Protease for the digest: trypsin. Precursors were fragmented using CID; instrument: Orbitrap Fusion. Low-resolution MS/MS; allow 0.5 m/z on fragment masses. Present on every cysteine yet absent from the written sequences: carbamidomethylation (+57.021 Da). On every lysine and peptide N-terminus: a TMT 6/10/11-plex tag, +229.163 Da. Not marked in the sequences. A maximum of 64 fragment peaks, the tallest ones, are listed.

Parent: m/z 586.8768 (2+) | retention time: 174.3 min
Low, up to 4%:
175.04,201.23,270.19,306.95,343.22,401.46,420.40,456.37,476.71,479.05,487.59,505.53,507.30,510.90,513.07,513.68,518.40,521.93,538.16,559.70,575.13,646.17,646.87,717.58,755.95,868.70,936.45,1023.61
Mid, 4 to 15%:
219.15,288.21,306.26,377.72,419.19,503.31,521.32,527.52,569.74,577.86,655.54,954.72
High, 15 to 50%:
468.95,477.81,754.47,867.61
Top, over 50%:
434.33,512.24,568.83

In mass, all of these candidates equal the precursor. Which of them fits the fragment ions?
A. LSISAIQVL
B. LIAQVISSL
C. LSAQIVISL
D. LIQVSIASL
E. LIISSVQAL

Answer B: LIAQVISSL.

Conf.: almost certain, 99%
Peaks accounted for:
  867.61 b6+
  754.47 b5+
  954.72 b7+
  577.86 precursor-H2O++
  419.19 y4+
  306.26 y3+
  219.15 y2+
  655.54 b4+
  527.52 b3+
  288.21 y3-H2O+
  456.37 b2+
  868.70 b6+ iso1